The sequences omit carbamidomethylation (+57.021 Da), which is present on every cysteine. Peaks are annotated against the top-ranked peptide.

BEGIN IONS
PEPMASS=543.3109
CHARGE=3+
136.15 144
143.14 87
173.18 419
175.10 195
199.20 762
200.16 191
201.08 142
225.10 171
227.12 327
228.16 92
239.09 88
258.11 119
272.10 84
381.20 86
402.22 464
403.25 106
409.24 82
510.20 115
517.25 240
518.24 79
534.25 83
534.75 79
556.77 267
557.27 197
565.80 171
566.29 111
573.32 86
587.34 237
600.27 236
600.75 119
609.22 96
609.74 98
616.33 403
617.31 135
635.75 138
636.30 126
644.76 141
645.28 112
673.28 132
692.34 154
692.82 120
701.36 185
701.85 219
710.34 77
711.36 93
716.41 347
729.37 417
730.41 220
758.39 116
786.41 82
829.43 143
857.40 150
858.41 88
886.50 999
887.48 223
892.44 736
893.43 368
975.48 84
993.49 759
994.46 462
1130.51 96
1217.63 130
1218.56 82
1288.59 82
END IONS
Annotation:
  175.10 y(1)
  402.22 y(3)
  517.25 y(4)
  616.33 y(5)
  729.37 y(6)
  892.44 y(7)
  993.49 y(8)
  1130.51 y(9)
  565.80 y(9) 2+
  1217.63 y(10)
  609.74 y(10) 2+
  1288.59 y(11)
  644.76 y(11) 2+
  701.85 y(12) 2+
  758.39 y(13) 2+
  227.12 b(2)
  272.10 y(2)-NH3
  711.36 y(6)-H2O
  975.48 y(8)-H2O
  600.27 y(10)-H2O 2+
  635.75 y(11)-H2O 2+
  692.34 y(12)-H2O 2+
  199.20 a(2)
  556.77 b(10) 2+ or y(9)-H2O 2+
  136.15 imm Y
  403.25 y(3) 13C
  518.24 y(4) 13C
  730.41 y(6) 13C
  893.43 y(7) 13C
  994.46 y(8) 13C
  1218.56 y(10) 13C
Peptide matches:
1) ILIASHTYIVDLNR: near certain
Mods: none
Chemical formula: C74H122N20O21
Monoisotopic mass: 1626.9093 Da
Matched intensity: 59%
Cleavages seen: 12 of 13
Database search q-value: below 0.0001
Protein match: Glycosyl transferase, group 1 (Tery_1099, Q116W0)
Protein positions: 3-16
Organism: Trichodesmium erythraeum
Measured neutral mass: 1626.911 Da
Order not shown by the fragments: L12-N13

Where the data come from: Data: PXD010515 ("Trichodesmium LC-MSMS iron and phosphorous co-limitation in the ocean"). The sample derives from Trichodesmium erythraeum IMS101. Recorded for this sample: strain: IMS101. Digestion was done with trypsin. Instrument of acquisition: Orbitrap Fusion. Fragment masses are of low resolution, good to about 0.5 m/z.